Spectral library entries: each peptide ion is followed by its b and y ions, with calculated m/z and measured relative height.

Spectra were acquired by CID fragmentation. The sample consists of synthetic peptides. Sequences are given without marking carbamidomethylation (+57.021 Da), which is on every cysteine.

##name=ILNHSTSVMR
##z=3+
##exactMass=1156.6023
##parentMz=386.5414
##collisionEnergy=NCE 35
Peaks
227.175 [10] (b2)
239.642 [1] (b4^2)
246.634 [1] (y4^2)
283.158 [1] (b5^2)
306.159 [7] (y2)
333.682 [2] (b6^2)
377.198 [2] (b7^2)
405.228 [5] (y3)
409.203 [2] (y7^2)
466.224 [100] (y8^2)
478.277 [1] (b4)
492.260 [10] (y4)
522.766 [68] (y9^2)
593.308 [2] (y5)
680.340 [2] (y6)

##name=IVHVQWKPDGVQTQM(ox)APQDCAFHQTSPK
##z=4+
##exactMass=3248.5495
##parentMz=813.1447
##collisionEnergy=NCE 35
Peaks
244.166 [6] (y2)
331.198 [6] (y3)
349.185 [6] (y6^2)
350.219 [29] (b3)
432.245 [6] (y4)
446.264 [12] (b7^2)
449.287 [18] (b4)
458.238 [3] (y8^2)
463.254 [6] (b12^3)
494.790 [3] (b8^2)
496.230 [3] (y13^3)
496.937 [9] (b13^3)
538.253 [26] (y9^2)
539.623 [6] (b14^3)
545.241 [6] (y14^3)
552.303 [29] (b9^2)
560.304 [21] (y5)
577.346 [26] (b5)
580.814 [6] (b10^2)
587.928 [9] (y15^3)
588.635 [9] (b15^3)
595.767 [12] (y10^2)
612.314 [3] (b16^3)
621.610 [9] (y16^3)
630.348 [15] (b11^2)
659.796 [6] (y11^2)
664.296 [6] (y17^3)
687.351 [3] (b18^3)
694.378 [24] (b12^2)
697.363 [21] (y6)
708.322 [88] (y12^2)
716.326 [6] (y19^3)
725.693 [12] (b19^3)
743.841 [100] (y13^2)
744.902 [41] (b13^2)
754.669 [9] (y20^3)
763.425 [38] (b6)
779.037 [9] (b20^3)
787.020 [53] (y21^3)
802.716 [15] (b21^3)
817.359 [9] (y14^2)
829.718 [12] (y22^3)
844.431 [15] (y7)
851.739 [6] (b22^3)
881.388 [15] (y15^2)
882.448 [9] (b15^2)
891.520 [29] (b7)
897.425 [12] (b23^3)
915.468 [9] (y8)
917.967 [29] (b16^2)
931.912 [50] (y16^2)
934.431 [56] (y24^3)
940.111 [15] (b24^3)
967.453 [74] (y25^3)
973.794 [15] (b25^3)
988.573 [15] (b8)
995.941 [9] (y17^2)
1002.804 [21] (b26^3)
1013.140 [47] (y26^3)
1030.523 [12] (b18^2)
1035.155 [9] (b27^3)
1045.475 [15] (y18^2)
1073.986 [44] (y19^2)
1075.499 [35] (y9)
1088.036 [18] (b19^2)
1103.600 [6] (b9)
1131.499 [6] (y20^2)
1160.621 [6] (b10)
1168.052 [3] (b20^2)
1180.026 [32] (y21^2)
1190.526 [12] (y10)
1203.570 [6] (b21^2)
1244.073 [6] (y22^2)
1259.690 [9] (b11)
1345.634 [3] (b23^2)
1415.637 [9] (y12)
1486.674 [9] (y13)

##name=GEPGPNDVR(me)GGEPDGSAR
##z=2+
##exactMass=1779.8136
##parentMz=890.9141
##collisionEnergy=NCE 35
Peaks
390.210 [40] (y4)
557.784 [37] (y11^2)
602.289 [17] (y6)
615.297 [2] (y12^2)
667.268 [2] (b7)
720.845 [4] (y14^2)
724.824 [7] (b15^2)
749.356 [2] (y15^2)
768.340 [3] (b16^2)
788.353 [7] (y8)
797.882 [100] (y16^2)
803.858 [1] (b17^2)
845.375 [11] (y9)
862.403 [4] (y17^2)
936.453 [3] (b9)
993.475 [4] (b10)
1114.560 [10] (y11)
1179.539 [16] (b12)
1391.619 [40] (b14)

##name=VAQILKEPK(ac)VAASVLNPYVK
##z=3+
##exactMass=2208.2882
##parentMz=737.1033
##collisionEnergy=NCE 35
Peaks
246.181 [3] (y2)
299.171 [3] (b3)
367.216 [9] (y6^2)
409.245 [3] (y3)
412.255 [6] (b4)
460.266 [5] (y8^2)
506.297 [87] (y4)
525.340 [29] (b5)
531.303 [3] (y10^2)
574.856 [32] (b10^2)
580.837 [3] (y11^2)
610.374 [20] (b11^2)
620.340 [90] (y5)
645.893 [82] (b12^2)
653.434 [5] (b6)
665.890 [14] (y12^2)
689.409 [44] (b13^2)
714.417 [9] (y13^2)
733.424 [2] (y6)
778.938 [1] (y14^2)
782.477 [9] (b7)
795.485 [87] (b15^2)
832.493 [24] (y7)
842.985 [10] (y15^2)
852.506 [46] (b16^2)
879.530 [5] (b8)
899.527 [9] (y16^2)
901.033 [3] (b17^2)
919.525 [38] (y8)
956.069 [4] (y17^2)
982.564 [14] (b18^2)
990.562 [23] (y9)
1020.099 [13] (y18^2)
1032.099 [100] (b19^2)
1049.635 [10] (b9)
1061.599 [16] (y10)
1148.704 [9] (b10)
1160.667 [5] (y11)
1219.741 [2] (b11)
1290.778 [1] (b12)
1330.773 [5] (y12)